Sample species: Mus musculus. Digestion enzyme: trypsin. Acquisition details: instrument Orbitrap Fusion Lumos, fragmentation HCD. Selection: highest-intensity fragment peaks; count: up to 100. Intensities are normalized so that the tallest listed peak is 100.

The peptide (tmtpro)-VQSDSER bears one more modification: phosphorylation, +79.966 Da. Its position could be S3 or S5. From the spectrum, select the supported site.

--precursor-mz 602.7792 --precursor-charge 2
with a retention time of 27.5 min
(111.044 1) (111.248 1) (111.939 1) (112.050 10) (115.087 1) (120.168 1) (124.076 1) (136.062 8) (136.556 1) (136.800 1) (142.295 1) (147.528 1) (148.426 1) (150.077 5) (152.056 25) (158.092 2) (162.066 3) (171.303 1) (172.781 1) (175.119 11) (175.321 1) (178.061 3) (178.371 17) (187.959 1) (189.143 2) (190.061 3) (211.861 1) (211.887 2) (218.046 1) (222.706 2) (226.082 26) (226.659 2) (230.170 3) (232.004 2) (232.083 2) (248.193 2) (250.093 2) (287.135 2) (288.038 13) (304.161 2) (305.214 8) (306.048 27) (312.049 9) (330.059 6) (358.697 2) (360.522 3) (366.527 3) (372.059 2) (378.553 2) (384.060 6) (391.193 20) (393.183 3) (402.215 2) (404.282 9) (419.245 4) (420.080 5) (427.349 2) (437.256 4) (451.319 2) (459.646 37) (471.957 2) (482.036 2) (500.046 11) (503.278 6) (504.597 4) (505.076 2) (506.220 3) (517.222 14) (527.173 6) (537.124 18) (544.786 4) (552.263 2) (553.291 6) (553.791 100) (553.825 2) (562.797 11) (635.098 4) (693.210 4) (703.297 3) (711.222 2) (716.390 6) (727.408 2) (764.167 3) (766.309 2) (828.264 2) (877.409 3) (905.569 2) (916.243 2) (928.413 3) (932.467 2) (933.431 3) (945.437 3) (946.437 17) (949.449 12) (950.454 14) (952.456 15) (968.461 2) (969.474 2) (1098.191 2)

Ion(s) y3+ at 391.193 and y4+ at 506.220: match for S3, no match for S5. site: S3 | peptide: (tmtpro)-VQS(ph)DSER.

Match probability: 99%
Annotated peaks: p-H3PO4++ 553.791, y3+ 391.193, y1+ 175.119, b1+ 404.282, cleaved tag 305.214, b4-H3PO4+ 716.390, y4+ 506.220, y6-H3PO4+ 703.297, y2-NH3+ 287.135, y2+ 304.161, b6-H3PO4+ 932.467, y1-NH3+ 158.092